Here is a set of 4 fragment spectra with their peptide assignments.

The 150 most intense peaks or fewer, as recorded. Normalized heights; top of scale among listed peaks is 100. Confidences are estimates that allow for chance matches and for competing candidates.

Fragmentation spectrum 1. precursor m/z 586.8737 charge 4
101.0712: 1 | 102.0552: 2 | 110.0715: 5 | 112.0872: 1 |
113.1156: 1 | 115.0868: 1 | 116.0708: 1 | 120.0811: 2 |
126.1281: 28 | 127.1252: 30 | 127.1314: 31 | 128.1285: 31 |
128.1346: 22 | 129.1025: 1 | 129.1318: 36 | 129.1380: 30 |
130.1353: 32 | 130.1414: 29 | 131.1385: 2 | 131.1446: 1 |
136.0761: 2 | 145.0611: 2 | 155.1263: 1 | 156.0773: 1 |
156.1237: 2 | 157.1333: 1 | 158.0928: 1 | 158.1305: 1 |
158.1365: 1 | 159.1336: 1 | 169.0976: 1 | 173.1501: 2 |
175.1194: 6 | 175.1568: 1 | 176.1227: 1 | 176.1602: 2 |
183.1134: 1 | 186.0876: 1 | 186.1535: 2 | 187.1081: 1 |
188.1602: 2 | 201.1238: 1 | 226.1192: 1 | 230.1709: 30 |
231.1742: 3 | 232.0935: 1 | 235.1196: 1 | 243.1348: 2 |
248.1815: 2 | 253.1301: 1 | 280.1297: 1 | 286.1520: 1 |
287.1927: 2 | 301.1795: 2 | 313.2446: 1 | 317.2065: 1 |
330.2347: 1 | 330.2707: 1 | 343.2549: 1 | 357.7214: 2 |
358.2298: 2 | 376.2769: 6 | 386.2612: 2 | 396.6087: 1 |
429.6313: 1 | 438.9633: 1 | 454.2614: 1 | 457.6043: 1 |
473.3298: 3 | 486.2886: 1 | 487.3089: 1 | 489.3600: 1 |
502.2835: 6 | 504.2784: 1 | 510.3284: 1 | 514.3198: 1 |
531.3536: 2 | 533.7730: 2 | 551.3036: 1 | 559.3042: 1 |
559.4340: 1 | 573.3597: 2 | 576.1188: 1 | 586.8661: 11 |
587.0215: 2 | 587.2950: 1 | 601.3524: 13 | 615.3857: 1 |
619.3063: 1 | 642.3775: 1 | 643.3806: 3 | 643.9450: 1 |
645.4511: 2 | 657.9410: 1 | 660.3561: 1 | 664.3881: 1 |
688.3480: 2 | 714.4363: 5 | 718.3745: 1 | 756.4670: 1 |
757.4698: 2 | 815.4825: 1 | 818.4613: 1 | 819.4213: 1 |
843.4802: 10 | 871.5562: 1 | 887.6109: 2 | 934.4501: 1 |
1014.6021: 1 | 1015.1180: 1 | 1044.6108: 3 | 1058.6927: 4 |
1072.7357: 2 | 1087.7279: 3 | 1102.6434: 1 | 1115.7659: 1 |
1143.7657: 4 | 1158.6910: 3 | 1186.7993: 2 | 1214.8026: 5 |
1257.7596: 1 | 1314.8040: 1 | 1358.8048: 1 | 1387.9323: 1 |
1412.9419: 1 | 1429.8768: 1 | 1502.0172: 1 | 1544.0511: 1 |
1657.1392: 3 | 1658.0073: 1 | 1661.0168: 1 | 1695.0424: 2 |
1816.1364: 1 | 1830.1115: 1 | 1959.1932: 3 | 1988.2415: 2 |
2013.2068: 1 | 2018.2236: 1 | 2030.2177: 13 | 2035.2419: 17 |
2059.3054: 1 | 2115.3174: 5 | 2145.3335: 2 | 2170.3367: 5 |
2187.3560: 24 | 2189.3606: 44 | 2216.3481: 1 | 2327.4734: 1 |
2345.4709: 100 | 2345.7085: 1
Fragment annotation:
376.2769,y1+
473.3298,y2+
887.6109,y4+
1087.7279,y6+
1186.7993,y7+
1544.0511,y8+
1657.1392,y9+
287.1927,b1+
358.2298,b2+
502.2835,b4+
559.3042,b5+
688.3480,b6+
1158.6910,b8+
1257.7596,b9+
1358.8048,b10+
330.2347,a2+
660.3561,a6+
102.0552,imm E
230.1709,cleaved tag
126.1281,reporter ion
127.1252,reporter ion
127.1314,reporter ion
128.1285,reporter ion
128.1346,reporter ion
129.1318,reporter ion
129.1380,reporter ion
130.1353,reporter ion
130.1414,reporter ion
131.1385,reporter ion
131.1446,reporter ion
231.1742,cleaved tag M+1
Suggested sequence: (tmt)-GAGSGELK(tmt)VTVK(tmt)GPK(tmt) (90%)
Chemical formula: C94[13C]16H190N22[15N]4O28
Cleavages seen: 12 of 14

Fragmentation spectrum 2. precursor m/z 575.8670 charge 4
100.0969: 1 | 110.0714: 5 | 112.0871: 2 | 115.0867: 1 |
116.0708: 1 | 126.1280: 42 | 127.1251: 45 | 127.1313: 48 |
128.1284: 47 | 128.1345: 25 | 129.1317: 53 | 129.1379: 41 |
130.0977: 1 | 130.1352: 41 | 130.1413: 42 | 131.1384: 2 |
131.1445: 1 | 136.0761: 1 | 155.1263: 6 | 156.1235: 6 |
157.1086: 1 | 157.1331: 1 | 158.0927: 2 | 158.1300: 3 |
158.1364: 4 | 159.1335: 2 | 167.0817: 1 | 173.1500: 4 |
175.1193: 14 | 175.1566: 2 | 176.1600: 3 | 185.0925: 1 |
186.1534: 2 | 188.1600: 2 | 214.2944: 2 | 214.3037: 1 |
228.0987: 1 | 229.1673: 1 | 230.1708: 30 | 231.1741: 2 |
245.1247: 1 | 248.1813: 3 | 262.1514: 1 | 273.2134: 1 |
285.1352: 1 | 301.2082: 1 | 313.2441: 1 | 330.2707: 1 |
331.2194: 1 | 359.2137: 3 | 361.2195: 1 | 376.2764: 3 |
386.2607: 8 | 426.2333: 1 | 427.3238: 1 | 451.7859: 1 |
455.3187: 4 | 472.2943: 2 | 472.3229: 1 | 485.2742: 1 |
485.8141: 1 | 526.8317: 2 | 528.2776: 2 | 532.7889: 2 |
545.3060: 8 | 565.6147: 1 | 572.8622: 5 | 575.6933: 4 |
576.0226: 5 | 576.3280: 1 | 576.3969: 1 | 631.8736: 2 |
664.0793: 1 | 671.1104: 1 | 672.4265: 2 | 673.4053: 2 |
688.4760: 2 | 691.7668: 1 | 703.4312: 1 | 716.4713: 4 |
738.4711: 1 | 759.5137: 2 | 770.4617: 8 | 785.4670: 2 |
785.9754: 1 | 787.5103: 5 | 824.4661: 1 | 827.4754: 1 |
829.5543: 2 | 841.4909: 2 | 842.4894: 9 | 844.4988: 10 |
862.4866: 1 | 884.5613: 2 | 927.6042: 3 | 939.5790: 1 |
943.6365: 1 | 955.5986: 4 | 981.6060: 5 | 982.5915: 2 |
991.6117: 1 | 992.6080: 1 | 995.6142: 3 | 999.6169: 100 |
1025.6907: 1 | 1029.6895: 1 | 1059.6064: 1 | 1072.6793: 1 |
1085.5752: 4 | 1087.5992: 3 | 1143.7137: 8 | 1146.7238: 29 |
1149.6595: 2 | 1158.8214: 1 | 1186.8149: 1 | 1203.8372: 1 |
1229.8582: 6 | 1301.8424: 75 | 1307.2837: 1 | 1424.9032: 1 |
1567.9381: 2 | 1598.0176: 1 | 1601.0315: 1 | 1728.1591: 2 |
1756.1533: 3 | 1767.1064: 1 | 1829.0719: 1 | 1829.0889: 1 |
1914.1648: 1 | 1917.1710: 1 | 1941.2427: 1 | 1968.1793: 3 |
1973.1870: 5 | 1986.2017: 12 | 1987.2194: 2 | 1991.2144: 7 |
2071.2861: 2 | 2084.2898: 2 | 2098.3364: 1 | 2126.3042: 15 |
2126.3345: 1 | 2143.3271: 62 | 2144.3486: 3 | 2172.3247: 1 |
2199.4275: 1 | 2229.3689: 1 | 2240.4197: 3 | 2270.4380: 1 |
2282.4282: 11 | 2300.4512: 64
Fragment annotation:
175.1193,y1+
262.1514,y2+
361.2195,y3+
545.3060,y5+
451.7859,y6++
999.6169,y7+
359.2137,b1+
472.2943,b2+
829.5543,b3+
1186.8149,b4+
1301.8424,b5+
1756.1533,b7+
2126.3345,b11+
157.1086,y1-H2O+
158.0927,y1-NH3+
245.1247,y2-NH3+
528.2776,y5-NH3+
884.5613,y6-H2O+
981.6060,y7-H2O+
982.5915,y7-NH3+
331.2194,a1+
1158.8214,a4+
1728.1591,a7+
2098.3364,a11+
2300.4512,precursor+
738.4711,internal-PK(tmt)PSV
927.6042,internal-K(tmt)K(tmt)DP
943.6365,internal-LK(tmt)K(tmt)D
112.0871,imm R-NH3
230.1708,cleaved tag
126.1280,reporter ion
127.1251,reporter ion
127.1313,reporter ion
128.1284,reporter ion
128.1345,reporter ion
129.1317,reporter ion
129.1379,reporter ion
130.1352,reporter ion
130.1413,reporter ion
131.1384,reporter ion
131.1445,reporter ion
231.1741,cleaved tag M+1
Suggested sequence: (tmt)-ELK(tmt)K(tmt)DPK(tmt)PSVSR (99%)
Chemical formula: C92[13C]16H186N22[15N]4O27
Cleavages seen: 10 of 11

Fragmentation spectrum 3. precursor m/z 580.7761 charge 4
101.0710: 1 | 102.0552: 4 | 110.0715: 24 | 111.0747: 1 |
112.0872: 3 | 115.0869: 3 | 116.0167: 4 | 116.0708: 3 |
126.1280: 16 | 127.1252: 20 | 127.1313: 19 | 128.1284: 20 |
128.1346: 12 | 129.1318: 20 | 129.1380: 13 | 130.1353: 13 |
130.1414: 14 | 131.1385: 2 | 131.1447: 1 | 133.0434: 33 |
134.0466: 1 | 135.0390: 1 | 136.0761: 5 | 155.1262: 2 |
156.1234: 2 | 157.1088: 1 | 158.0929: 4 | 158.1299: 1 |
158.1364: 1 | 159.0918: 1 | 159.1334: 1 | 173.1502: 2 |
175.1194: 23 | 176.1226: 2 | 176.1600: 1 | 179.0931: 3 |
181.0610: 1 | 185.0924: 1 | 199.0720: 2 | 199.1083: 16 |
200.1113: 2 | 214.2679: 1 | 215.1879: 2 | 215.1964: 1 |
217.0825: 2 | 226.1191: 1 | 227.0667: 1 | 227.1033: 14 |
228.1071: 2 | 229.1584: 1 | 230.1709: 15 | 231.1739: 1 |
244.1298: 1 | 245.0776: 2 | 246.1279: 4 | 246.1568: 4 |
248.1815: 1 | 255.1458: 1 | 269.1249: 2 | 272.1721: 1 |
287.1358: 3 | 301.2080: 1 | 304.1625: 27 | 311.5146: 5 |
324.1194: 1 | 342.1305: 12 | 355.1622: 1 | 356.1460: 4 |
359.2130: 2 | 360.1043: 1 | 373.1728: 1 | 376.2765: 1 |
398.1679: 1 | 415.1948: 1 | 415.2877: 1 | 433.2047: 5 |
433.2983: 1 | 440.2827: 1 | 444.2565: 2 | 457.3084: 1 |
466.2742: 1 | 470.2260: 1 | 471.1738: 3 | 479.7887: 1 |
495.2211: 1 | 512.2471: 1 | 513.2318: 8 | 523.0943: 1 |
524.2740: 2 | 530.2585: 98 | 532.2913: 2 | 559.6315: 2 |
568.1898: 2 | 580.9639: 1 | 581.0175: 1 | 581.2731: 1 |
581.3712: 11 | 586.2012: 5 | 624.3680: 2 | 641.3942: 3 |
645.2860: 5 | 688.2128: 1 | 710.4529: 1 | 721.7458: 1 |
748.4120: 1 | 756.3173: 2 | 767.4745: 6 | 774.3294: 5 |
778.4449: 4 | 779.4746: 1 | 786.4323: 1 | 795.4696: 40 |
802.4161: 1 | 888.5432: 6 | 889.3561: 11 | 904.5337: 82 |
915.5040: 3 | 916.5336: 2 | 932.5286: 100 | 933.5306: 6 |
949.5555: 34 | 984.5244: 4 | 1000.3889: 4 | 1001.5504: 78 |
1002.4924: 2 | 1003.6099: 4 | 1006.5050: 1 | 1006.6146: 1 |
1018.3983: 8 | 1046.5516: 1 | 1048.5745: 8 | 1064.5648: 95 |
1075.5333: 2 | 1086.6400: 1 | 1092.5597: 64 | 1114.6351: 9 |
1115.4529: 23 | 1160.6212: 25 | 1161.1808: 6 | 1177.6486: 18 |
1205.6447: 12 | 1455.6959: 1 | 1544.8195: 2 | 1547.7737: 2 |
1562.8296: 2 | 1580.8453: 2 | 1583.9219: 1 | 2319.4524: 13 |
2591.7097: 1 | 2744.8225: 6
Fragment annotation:
175.1194,y1+
304.1625,y2+
433.2047,y3+
530.2585,y4+
645.2860,y5+
774.3294,y6+
889.3561,y7+
1018.3983,y8+
1115.4529,y9+
301.2080,b1+
457.3084,b2+
229.1584,b2++
641.3942,b4+
795.4696,b6+
932.5286,b7+
311.5146,b7+++
1092.5597,b8+
1205.6447,b9+
157.1088,y1-H2O+
158.0929,y1-NH3+
287.1358,y2-NH3+
415.1948,y3-H2O+
512.2471,y4-H2O+
513.2318,y4-NH3+
756.3173,y6-H2O+
1000.3889,y8-H2O+
440.2827,b2-NH3+
624.3680,b4-NH3+
778.4449,b6-NH3+
915.5040,b7-NH3+
1075.5333,b8-NH3+
767.4745,a6+
904.5337,a7+
1064.5648,a8+
1177.6486,a9+
185.0924,internal-PS
199.1083,internal-PE-CO
217.0825,internal-ED-CO
227.0667,internal-ED-H2O
227.1033,internal-PE
245.0776,internal-ED
324.1194,internal-PED-H2O
342.1305,internal-PED
356.1460,internal-PEE
360.1043,internal-DED
471.1738,internal-PEDE
586.2012,internal-PEDED
102.0552,imm E
110.0715,imm H
112.0872,imm R-NH3
133.0434,imm C(cam)
230.1709,cleaved tag
126.1280,reporter ion
127.1252,reporter ion
127.1313,reporter ion
128.1284,reporter ion
128.1346,reporter ion
129.1318,reporter ion
129.1380,reporter ion
130.1353,reporter ion
130.1414,reporter ion
131.1385,reporter ion
131.1447,reporter ion
111.0747,imm H M+1
134.0466,imm C(cam) M+1
176.1226,y1+ M+1
200.1113,internal-PE-CO M+1
228.1071,internal-PE M+1
231.1739,cleaved tag M+1
933.5306,b7+ M+1
Suggested sequence: (tmt)-ARPSPGHC(cam)LPEDEDPEER (99%)
Chemical formula: C93[13C]4H151N28[15N]O35S
Cleavages seen: 15 of 17

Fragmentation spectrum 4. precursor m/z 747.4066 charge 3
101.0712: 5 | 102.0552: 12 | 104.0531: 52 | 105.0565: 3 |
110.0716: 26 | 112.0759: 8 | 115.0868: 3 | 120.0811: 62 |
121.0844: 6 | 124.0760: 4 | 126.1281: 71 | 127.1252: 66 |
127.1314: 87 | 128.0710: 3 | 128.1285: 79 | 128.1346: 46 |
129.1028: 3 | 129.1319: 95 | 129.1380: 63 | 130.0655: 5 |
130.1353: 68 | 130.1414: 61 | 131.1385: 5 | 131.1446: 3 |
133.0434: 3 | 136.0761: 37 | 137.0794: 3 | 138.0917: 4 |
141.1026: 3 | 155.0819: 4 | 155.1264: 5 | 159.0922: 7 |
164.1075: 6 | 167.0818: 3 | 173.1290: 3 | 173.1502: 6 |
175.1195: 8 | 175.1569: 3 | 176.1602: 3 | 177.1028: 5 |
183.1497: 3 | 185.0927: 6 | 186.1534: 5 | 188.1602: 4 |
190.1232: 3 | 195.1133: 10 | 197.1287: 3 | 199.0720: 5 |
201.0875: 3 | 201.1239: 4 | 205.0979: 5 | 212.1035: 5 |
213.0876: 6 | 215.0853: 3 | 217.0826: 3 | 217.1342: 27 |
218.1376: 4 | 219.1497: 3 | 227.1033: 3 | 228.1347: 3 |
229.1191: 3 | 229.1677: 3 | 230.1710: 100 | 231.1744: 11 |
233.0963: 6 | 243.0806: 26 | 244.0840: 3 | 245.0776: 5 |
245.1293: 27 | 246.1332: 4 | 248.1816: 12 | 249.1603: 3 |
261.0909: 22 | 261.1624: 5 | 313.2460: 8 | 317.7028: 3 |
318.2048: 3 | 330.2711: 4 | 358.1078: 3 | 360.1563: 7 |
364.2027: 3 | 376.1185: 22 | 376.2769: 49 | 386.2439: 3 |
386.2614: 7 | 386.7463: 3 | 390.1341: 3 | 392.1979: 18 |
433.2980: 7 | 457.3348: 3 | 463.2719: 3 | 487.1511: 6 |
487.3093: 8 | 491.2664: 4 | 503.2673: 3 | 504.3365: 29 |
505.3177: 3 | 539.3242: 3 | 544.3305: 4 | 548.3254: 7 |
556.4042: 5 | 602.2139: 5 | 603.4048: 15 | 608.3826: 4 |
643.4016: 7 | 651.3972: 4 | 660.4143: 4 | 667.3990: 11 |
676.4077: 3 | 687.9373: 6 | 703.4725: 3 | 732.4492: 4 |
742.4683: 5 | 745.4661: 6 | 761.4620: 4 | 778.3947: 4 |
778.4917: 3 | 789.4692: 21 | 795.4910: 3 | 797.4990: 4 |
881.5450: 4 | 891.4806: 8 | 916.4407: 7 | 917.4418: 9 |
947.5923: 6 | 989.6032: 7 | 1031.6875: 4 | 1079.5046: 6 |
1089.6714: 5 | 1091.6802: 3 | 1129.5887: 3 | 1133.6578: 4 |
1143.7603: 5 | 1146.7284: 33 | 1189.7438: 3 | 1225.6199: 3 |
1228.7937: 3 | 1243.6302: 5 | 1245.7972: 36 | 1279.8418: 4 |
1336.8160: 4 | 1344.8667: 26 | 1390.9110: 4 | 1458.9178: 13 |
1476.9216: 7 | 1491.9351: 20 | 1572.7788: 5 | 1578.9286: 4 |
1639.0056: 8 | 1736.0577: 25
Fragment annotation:
376.2769,y1+
504.3365,y2+
603.4048,y3+
732.4492,y4+
789.4692,y5+
1146.7284,y6+
1245.7972,y7+
1344.8667,y8+
1491.9351,y9+
1639.0056,y10+
1736.0577,y11+
261.0909,b2+
390.1341,b3+
602.2139,b5+
487.3093,y2-NH3+
243.0806,b2-H2O+
487.1511,b4-H2O+
102.0552,a1+
233.0963,a2+
185.0927,internal-DP-CO
201.1239,internal-EV-CO
213.0876,internal-DP
217.0826,internal-ED-CO
217.1342,internal-PF-CO
228.1347,internal-VQ
229.1191,internal-EV
245.0776,internal-ED
245.1293,internal-PF
358.1078,internal-MED-H2O
360.1563,internal-DPF
376.1185,internal-MED
392.1979,internal-PFF
457.3348,internal-VK(tmt)
491.2664,internal-PFFV
544.3305,internal-K(tmt)GE
556.4042,internal-VVK(tmt)
643.4016,internal-VK(tmt)GE
703.4725,internal-FVVK(tmt)
947.5923,internal-PFFVVK(tmt)
101.0712,imm Q
104.0531,imm M
120.0811,imm F
230.1710,cleaved tag
126.1281,reporter ion
127.1252,reporter ion
127.1314,reporter ion
128.1285,reporter ion
128.1346,reporter ion
129.1319,reporter ion
129.1380,reporter ion
130.1353,reporter ion
130.1414,reporter ion
131.1385,reporter ion
131.1446,reporter ion
105.0565,imm M M+1
121.0844,imm F M+1
218.1376,internal-PF-CO M+1
231.1744,cleaved tag M+1
244.0840,b2-H2O+ M+1
246.1332,internal-PF M+1
Suggested sequence: (ac)-SMEDPFFVVK(tmt)GEVQK(tmt) (98%)
Chemical formula: C97[13C]8H164N20[15N]2O29S
Cleavages seen: 13 of 14

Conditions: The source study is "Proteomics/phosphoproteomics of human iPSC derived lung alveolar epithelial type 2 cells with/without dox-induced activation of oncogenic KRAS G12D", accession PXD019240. The biological material was derived from Homo sapiens. Peptides were produced with trypsin as the protease. Source instrument: Q Exactive HF-X. The peak lists were processed by MaxQuant, which moves fragments of known charge to their 1+ m/z.